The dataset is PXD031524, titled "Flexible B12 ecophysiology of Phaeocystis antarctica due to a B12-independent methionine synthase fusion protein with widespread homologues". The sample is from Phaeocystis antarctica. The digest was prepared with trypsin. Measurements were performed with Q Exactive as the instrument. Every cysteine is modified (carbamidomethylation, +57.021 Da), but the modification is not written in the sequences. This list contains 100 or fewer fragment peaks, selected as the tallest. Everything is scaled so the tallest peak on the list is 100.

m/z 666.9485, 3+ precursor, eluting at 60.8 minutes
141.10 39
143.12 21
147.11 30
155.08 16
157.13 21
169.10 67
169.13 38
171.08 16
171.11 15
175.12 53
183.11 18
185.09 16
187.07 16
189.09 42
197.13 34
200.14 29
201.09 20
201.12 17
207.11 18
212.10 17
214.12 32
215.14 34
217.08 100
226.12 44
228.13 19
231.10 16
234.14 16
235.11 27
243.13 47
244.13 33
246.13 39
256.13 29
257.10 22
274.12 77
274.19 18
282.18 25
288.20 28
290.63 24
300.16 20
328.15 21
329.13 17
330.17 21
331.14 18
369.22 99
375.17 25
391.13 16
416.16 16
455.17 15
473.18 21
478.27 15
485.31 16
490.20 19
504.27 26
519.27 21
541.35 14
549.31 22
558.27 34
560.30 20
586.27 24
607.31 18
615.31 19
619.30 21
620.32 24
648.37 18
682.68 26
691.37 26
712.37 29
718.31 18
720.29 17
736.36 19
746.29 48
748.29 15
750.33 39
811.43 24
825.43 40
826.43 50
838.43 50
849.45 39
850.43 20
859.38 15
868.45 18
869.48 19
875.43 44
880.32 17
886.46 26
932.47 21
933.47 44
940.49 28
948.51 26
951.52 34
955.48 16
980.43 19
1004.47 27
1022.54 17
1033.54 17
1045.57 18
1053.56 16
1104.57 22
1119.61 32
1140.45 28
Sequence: ICPASCGICTEMDKDEL
Probability correct: 0.90
Elemental formula: C79H131N21O31S4 | Monoisotopic mass: 1997.8203 Da | Matched intensity: 13% | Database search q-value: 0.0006 | Observed mass: 1997.824 Da
Ion assignments:
y4: 504.27
y5: 619.30
y6: 750.33
y8: 980.43
y9: 1140.45
b2: 274.12
b7: 746.29
b8: 859.38
y2-H2O: 243.13
a2: 246.13